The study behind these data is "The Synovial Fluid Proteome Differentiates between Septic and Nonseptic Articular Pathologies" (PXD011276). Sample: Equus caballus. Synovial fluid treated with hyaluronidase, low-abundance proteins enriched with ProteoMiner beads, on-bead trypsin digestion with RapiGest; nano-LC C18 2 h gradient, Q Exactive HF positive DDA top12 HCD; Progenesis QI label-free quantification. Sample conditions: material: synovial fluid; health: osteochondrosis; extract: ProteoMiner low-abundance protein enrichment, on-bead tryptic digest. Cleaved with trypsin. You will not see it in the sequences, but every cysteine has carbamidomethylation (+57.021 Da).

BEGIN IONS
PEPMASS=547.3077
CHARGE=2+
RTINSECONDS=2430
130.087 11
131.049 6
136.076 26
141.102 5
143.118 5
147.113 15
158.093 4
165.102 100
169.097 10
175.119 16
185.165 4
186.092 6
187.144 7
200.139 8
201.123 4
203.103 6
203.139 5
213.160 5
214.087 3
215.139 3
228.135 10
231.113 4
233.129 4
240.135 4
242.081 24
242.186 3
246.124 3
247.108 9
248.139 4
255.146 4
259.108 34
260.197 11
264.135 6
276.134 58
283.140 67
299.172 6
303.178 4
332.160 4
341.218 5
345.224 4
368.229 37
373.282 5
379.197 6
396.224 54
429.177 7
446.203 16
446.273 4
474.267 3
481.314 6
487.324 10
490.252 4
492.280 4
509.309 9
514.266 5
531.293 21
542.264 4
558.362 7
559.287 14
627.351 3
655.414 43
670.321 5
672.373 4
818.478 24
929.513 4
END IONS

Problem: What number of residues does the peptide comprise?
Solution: Its length is 9 residues.

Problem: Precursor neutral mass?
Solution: 1092.601 Da, which is the difference m/z − 1.00728 multiplied by 2.

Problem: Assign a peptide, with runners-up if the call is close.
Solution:
1) FQYPANIIK, confident, 99%

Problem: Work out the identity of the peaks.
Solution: y1 at 147.11; y2 at 260.20; y3 at 373.28; y4 at 487.32; y5 at 558.36; y6 at 655.41; y7 at 818.48; b2 at 276.13; y1-NH3 at 130.09; y2-H2O at 242.19; y8-NH3 at 929.51; b2-NH3 at 259.11; a2 at 248.14; internal-PAN at 283.14; internal-ANI at 299.17; internal-YPA at 332.16; internal-NII at 341.22; internal-PANI at 396.22; internal-YPAN at 446.20; internal-PANII at 509.31; Y immonium at 136.08

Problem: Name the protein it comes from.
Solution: 1-alkyl-2-acetylglycerophosphocholine esterase (PLA2G7, A0A9L0S6X4), residues 391 to 399.